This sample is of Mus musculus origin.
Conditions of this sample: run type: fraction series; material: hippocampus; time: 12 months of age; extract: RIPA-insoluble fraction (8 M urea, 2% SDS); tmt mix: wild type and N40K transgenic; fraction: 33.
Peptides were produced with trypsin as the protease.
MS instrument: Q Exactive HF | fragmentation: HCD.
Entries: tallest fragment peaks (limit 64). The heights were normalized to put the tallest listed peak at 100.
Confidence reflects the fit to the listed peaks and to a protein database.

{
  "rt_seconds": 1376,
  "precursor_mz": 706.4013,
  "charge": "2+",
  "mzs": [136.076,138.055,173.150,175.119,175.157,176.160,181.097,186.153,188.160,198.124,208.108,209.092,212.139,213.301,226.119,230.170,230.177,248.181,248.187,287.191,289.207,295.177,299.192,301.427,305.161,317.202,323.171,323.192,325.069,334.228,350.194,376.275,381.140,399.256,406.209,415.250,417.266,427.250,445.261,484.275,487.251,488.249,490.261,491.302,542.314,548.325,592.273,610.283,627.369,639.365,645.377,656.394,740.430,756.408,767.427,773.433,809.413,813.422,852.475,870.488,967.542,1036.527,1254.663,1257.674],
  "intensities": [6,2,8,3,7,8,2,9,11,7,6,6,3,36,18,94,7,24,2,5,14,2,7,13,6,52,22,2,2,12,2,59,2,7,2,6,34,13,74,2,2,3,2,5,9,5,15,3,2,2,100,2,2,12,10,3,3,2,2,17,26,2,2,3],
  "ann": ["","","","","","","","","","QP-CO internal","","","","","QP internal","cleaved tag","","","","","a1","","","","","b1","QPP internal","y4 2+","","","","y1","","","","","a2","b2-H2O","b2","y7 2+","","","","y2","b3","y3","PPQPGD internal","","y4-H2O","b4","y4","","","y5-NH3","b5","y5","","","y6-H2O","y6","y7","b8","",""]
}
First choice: (+229.16)-SQPPQPGDK(+229.16)
P(correct): 99%
Molecular formula: C56[13C]8H104N14[15N]2O19 | Mass error: +0.5 ppm | Cleavages seen: 8 of 8 | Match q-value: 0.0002 | Taxon: Mus musculus | Neutral mass: 1410.788 Da | Order not fixed by the main ion series: none